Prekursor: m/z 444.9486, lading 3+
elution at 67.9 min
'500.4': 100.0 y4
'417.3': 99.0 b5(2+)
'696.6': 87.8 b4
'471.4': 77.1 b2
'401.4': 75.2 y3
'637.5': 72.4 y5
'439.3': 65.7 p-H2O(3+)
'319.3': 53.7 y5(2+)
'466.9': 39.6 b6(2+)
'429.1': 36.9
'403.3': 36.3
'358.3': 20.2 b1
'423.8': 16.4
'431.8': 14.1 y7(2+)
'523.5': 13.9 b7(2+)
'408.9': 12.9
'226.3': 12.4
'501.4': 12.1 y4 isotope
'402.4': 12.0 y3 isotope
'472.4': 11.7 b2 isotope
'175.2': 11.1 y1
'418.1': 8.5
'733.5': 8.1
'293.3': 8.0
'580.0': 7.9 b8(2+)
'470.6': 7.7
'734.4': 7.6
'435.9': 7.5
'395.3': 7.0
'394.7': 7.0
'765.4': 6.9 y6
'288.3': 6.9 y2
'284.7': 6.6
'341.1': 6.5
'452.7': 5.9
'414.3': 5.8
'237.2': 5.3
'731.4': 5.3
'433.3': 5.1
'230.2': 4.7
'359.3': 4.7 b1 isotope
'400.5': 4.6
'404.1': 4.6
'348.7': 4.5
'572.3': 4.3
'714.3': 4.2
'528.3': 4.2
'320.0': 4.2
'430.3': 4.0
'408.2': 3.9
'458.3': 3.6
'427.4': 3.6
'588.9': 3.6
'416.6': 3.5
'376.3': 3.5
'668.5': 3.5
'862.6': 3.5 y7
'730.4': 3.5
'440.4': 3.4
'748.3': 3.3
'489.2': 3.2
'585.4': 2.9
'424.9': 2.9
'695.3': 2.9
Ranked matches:
- (tmt)-QLPQHVILR, high
PTMs: a TMT 6/10/11-plex tag on the N-terminus | Chemical formula: C58[13C]4H106N17[15N]O14 | Calculated mass: 1331.8240 Da | Explained intensity: 72% | Bond coverage: 8 of 8 | Source protein: F5/8 type C domain-containing protein (PAPYR_3495, A0ABQ8UMP8) | Protein's organism: Paratrimastix pyriformis | Precursor neutral mass: 1331.824 Da | Residues the ladder does not order: none

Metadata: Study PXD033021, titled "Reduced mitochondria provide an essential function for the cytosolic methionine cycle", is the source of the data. The analysed material came from Paratrimastix pyriformis. Sample conditions: material: cells; tmt channels: differential centrifugation subcellular fractions (LOPIT). Protease used: trypsin. Instrument: Orbitrap Fusion (fragmentation by CID). MS2 resolution: low (0.5 m/z tolerance).